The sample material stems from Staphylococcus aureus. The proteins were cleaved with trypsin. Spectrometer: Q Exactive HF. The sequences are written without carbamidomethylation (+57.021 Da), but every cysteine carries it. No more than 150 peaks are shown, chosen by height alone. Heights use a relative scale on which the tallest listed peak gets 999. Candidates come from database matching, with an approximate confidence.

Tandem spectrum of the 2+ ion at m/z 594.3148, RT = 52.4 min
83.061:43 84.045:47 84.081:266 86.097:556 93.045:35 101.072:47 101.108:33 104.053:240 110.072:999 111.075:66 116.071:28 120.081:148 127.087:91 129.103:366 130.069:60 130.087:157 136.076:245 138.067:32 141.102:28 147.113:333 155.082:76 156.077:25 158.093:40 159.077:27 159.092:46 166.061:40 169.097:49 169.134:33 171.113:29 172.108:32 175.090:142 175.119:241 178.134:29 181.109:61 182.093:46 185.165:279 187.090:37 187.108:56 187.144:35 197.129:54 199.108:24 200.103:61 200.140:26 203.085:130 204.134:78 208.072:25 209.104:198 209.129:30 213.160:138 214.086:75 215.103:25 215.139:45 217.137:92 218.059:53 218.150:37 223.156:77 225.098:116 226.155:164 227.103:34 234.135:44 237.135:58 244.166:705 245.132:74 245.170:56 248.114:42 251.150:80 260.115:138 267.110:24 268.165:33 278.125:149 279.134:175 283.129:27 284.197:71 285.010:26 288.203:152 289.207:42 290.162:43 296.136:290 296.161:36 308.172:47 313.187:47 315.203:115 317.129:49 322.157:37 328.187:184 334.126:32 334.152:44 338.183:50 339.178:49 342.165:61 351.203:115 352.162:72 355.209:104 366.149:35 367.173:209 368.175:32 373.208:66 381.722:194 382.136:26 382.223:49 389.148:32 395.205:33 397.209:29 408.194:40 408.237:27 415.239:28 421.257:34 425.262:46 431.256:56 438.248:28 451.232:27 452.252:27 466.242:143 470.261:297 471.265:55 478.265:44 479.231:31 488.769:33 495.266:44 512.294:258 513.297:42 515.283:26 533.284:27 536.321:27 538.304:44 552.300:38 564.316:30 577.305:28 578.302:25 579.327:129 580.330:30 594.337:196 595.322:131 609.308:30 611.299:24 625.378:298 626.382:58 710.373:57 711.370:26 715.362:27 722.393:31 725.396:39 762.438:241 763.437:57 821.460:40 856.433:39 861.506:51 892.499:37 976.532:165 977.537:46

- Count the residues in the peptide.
  11 amino acid residues.

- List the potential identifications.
  1. ASHAVLMYAPK - confident, 99%

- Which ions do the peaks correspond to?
  - 84.081: imm(K-NH3)
- 86.097: imm(L/I)
- 101.108: imm(K)
- 104.053: imm(M)
- 110.072: imm(H)
- 111.075: imm(H) isotope
- 129.103: y1-H2O
- 130.087: y1-NH3
- 136.076: imm(Y)
- 147.113: y1
- 159.077: b2
- 226.155: y2-H2O
- 244.166: y2
- 245.170: y2 isotope
- 278.125: b3-H2O
- 284.197: int(AVL)
- 296.136: b3
- 308.172: int(HAV)
- 315.203: y3
- 339.178: a4
- 366.149: int(MYA)
- 367.173: b4
- 368.175: b4 isotope
- 395.205: int(SHAV)
- 408.194: int(LMY)
- 415.239: int(AVLM)
- 421.257: int(HAVL)
- 438.248: a5
- 466.242: b5
- 478.265: y4
- 479.231: int(LMYA)
- 515.283: y9²⁺
- 579.327: b6
- 580.330: b6 isotope
- 609.308: y5
- 710.373: b7
- 711.370: b7 isotope
- 722.393: y6
- 821.460: y7
- 892.499: y8

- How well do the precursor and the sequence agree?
  The calculated m/z comes out at 594.3157, for an error of -1.5 ppm.

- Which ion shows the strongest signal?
  Peak at m/z 110.072, assigned imm(H): the immonium ion of histidine.